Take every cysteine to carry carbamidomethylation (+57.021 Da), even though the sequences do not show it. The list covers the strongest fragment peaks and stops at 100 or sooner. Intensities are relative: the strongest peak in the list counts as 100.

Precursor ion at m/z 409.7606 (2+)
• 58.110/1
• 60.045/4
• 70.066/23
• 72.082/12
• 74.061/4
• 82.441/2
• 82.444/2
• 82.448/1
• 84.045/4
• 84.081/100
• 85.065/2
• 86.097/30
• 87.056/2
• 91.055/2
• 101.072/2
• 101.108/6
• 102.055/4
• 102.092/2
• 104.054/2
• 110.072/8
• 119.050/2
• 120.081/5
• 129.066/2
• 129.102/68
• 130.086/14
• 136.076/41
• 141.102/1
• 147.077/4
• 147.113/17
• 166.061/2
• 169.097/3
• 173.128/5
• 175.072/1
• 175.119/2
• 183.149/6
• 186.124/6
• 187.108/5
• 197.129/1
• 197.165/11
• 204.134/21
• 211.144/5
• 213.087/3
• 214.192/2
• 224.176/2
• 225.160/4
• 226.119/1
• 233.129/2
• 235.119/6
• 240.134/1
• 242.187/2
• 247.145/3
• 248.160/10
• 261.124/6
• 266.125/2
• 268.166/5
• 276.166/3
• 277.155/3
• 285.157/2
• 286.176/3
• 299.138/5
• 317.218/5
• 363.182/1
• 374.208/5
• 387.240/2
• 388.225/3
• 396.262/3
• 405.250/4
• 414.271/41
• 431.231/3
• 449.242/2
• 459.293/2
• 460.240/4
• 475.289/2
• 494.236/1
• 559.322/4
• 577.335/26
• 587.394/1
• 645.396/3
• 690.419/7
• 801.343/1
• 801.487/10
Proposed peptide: KIYPLGK
Conf.: 99%
Monoisotopic mass: 817.5062 Da; Precursor error: +0.6 ppm; Backbone bonds with an ion: 6 of 6; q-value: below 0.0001; Precursor neutral mass: 817.507 Da
Identified fragments:
84.081 → imm. K-NH3
129.102 → y1-H2O
136.076 → imm. Y
414.271 → y4
86.097 → imm. L/I
577.335 → y5
70.066 → imm. P
204.134 → y2
147.113 → y1
130.086 → y1-NH3
690.419 → y6
261.124 → internal YP
101.108 → a1
183.149 → internal PL-CO
186.124 → y2-H2O
268.166 → internal PLG
187.108 → y2-NH3
211.144 → internal PL
317.218 → y3
374.208 → internal IYP
405.250 → b3
225.160 → b2-NH3
388.225 → b3-NH3
431.231 → internal YPLG
277.155 → internal IY
396.262 → y4-H2O
233.129 → internal YP-CO
214.192 → a2
224.176 → b2-H2O
387.240 → b3-H2O
242.187 → b2

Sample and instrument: Experimental condition: organism: Treponema phagedenis; material: cell pellet. Digestion of the proteins employed trypsin. Data acquired on Q Exactive.